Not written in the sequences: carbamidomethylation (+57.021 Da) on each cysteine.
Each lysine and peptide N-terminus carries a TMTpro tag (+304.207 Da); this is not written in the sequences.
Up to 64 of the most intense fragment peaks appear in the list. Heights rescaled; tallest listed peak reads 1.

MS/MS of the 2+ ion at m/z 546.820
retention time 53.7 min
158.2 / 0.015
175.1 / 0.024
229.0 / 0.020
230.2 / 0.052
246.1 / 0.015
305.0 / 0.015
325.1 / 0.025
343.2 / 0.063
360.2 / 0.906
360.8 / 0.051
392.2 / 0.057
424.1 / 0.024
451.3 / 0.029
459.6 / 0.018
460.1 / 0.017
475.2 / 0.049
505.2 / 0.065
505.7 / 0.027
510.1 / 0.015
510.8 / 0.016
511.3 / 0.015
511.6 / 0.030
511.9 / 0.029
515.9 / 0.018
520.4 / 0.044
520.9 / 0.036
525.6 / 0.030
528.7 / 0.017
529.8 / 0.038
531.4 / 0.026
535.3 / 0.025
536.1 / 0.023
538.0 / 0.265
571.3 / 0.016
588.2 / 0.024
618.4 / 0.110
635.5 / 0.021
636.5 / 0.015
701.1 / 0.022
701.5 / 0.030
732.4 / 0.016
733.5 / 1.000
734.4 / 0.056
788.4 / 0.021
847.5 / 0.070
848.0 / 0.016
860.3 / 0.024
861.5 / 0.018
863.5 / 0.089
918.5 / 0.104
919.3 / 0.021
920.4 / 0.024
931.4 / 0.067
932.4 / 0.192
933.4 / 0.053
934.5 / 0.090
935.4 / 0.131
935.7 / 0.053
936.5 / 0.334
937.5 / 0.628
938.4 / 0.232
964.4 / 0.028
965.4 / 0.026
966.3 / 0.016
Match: SILDNAR [99%]
Modifications: only the fixed ones | Formula: C40[13C]7H82N12[15N]2O15 | Monoisotopic mass: 1091.6260 Da | Bond coverage: 6 of 6 | Observed mass: 1091.625 Da | Cleavage: one end was not made by the enzyme | Order taken from the database: none
Fragment assignments:
158.2 / 0.015 "?"
175.1 / 0.024 "y1"
229.0 / 0.020 "?"
230.2 / 0.052 "?"
246.1 / 0.015 "y2"
305.0 / 0.015 "?"
325.1 / 0.025 "?"
343.2 / 0.063 "y3-NH3"
360.2 / 0.906 "y3"
360.8 / 0.051 "?"
392.2 / 0.057 "b1"
424.1 / 0.024 "?"
451.3 / 0.029 "?"
459.6 / 0.018 "?"
460.1 / 0.017 "?"
475.2 / 0.049 "y4"
505.2 / 0.065 "b2"
505.7 / 0.027 "?"
510.1 / 0.015 "?"
510.8 / 0.016 "?"
511.3 / 0.015 "?"
511.6 / 0.030 "?"
511.9 / 0.029 "?"
515.9 / 0.018 "?"
520.4 / 0.044 "?"
520.9 / 0.036 "?"
525.6 / 0.030 "?"
528.7 / 0.017 "?"
529.8 / 0.038 "?"
531.4 / 0.026 "?"
535.3 / 0.025 "?"
536.1 / 0.023 "?"
538.0 / 0.265 "prec-H2O++"
571.3 / 0.016 "?"
588.2 / 0.024 "y5"
618.4 / 0.110 "b3"
635.5 / 0.021 "?"
636.5 / 0.015 "?"
701.1 / 0.022 "?"
701.5 / 0.030 "?"
732.4 / 0.016 "?"
733.5 / 1.000 "b4"
734.4 / 0.056 "b4 iso1"
788.4 / 0.021 "?"
847.5 / 0.070 "b5"
848.0 / 0.016 "?"
860.3 / 0.024 "?"
861.5 / 0.018 "?"
863.5 / 0.089 "?"
918.5 / 0.104 "b6"
919.3 / 0.021 "b6 iso1"
920.4 / 0.024 "?"
931.4 / 0.067 "?"
932.4 / 0.192 "?"
933.4 / 0.053 "?"
934.5 / 0.090 "?"
935.4 / 0.131 "?"
935.7 / 0.053 "?"
936.5 / 0.334 "?"
937.5 / 0.628 "?"
938.4 / 0.232 "?"
964.4 / 0.028 "?"
965.4 / 0.026 "?"
966.3 / 0.016 "?"

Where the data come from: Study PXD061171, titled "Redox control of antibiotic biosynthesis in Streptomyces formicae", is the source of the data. The sample material stems from Streptomyces formicae. Conditions of this sample: material: whole-cell biomass; medium: SFM agar; time: 5 days growth. Digestion was done with trypsin. Data were collected with CID fragmentation on Orbitrap Eclipse. The fragment scans are low resolution (about ±0.5 m/z).